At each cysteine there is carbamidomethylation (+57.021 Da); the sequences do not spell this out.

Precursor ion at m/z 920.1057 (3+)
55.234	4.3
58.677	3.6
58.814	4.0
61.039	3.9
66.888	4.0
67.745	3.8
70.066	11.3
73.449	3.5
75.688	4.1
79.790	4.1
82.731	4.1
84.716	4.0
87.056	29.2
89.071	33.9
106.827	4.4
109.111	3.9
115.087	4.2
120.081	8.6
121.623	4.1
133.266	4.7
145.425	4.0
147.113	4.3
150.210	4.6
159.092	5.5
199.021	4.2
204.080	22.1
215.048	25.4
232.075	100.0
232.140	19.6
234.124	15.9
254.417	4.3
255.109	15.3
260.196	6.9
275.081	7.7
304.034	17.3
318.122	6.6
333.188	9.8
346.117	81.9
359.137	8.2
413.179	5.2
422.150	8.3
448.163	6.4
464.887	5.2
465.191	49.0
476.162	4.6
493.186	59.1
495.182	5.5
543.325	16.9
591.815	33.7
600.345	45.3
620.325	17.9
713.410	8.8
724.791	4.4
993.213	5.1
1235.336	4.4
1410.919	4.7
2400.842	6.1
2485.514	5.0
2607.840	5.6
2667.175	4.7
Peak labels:
70.07  imm(P)
87.06  imm(N)
120.08  imm(F)
204.08  a2
232.08  b2
232.14  y2
275.08  int. CN
318.12  a3
333.19  y3
346.12  b3
413.18  int. PGGNS
422.15  int. CNF
465.19  a4
476.16  b4-NH3
493.19  b4
543.33  y5
591.82  y13++
600.35  y6
620.33  y14++
Likeliest peptide: ACNFPSTATHAVDFGPGGNSGIGPLTGR (fairly confident, 90%)
PTMs: only the fixed ones
Calculated monoisotopic mass: 2757.2929 Da
Matched intensity: 66%
Cleavages seen: 9 of 27
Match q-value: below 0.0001
Protein match: Fatty acid synthase subunit beta, fungi type (CNAG_02099, J9VVH4)
Protein's organism: Cryptococcus neoformans
Measured neutral mass: 2757.295 Da
Order taken from the database: A1-C2, P5-F14, P16-I22, P24-L25, G27-R28

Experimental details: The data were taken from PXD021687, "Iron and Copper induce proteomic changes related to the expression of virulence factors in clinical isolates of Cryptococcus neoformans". Sample origin: Cryptococcus neoformans VNI. Sample conditions: strain: clinical isolate 2807 (VNI); material: cytoplasmic protein extract of yeast cells; medium: minimal medium. The digest was prepared with trypsin. The data come from Q Exactive HF.